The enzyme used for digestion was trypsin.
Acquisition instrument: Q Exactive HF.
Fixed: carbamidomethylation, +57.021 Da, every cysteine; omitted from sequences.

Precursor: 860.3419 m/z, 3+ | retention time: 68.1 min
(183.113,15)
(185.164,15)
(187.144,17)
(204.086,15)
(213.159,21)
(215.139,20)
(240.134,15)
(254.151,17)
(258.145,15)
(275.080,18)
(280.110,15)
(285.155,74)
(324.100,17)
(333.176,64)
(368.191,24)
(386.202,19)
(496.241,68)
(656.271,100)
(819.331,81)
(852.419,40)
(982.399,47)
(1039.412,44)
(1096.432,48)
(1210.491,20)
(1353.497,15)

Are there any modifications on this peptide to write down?
None to report.

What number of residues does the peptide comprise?
21 residues in total.

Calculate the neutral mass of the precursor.
By the relation M = (m/z − 1.00728) × 3, M is 2578.004 Da.

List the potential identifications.
NGITLNCECFCNGGYYCYGEK
Probability correct: 0.99
Other candidates: none

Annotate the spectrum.
333.176 (y3 +GEK), 496.241 (y4 +Y), 656.271 (y5 +C), 819.331 (y6 +Y), 982.399 (y7 +Y), 1039.412 (y8 +G), 1096.432 (y9 +G), 1210.491 (y10 +N), 285.155 (b3 +NGI), 386.202 (b4 +T), 258.145 (y2-H2O), 1353.497 (y11-NH3), 368.191 (b4-H2O), 187.144 (internal-IT-CO), 215.139 (internal-IT), 275.080 (internal-NC), 324.100 (internal-YC)

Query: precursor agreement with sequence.
The calculated m/z is 860.3413, so the error is +0.7 ppm.

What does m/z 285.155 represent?
m/z 285.155 is due to b3, that is, the first 3 residues (NGI), charge 1+.

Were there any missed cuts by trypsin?
Count: 0.

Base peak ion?
That peak, m/z 656.271, is y5: the last 5 residues (CYGEK), charge 1+.